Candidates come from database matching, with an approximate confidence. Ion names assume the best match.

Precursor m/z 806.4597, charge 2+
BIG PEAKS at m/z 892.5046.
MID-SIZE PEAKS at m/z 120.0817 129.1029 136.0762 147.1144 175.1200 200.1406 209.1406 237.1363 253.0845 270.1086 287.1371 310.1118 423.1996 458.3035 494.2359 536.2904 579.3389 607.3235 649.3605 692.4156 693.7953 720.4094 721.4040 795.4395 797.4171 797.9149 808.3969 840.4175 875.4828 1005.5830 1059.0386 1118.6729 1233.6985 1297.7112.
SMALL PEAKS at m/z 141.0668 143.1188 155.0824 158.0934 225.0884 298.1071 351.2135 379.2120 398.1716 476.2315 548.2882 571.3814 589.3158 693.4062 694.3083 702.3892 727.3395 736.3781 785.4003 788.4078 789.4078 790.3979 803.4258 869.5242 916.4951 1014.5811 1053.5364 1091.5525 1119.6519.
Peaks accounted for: 175.1200 = y(1); 795.4395 = y(9); 892.5046 = y(10); 1005.5830 = y(11); 1118.6729 = y(12); 1233.6985 = y(13); 379.2120 = b(4); 494.2359 = b(5); 607.3235 = b(6); 720.4094 = b(7); 158.0934 = y(1)-NH3; 875.4828 = y(10)-NH3; 476.2315 = b(5)-H2O; 589.3158 = b(6)-H2O; 702.3892 = b(7)-H2O; 351.2135 = a(4); 692.4156 = a(7); 155.0824 = internal PG; 423.1996 = internal LGHD
Top hit: ALGHDLLPPGGAPAGLR, fairly confident, 90%
Modified residues: none; Chemical formula: C72H118N22O20; Calculated monoisotopic mass: 1610.8893 Da; Mass error: +9.7 ppm; Matched intensity: 49%; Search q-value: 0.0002; Protein: Dihydropyrimidinase (DPYS, Q14117); Position in protein: 34-50; Observed mass: 1610.905 Da

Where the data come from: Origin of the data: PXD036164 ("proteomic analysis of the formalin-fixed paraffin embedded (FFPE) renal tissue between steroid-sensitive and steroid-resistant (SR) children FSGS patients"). Organism of origin: Homo sapiens. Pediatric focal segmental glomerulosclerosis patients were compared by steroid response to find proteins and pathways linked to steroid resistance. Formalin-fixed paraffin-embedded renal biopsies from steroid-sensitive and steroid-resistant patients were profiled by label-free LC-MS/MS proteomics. The sample: material: kidney biopsy, formalin-fixed paraffin-embedded; clinical group: focal segmental glomerulosclerosis (children). Digestion was done with trypsin. Acquired on Q Exactive HF with HCD.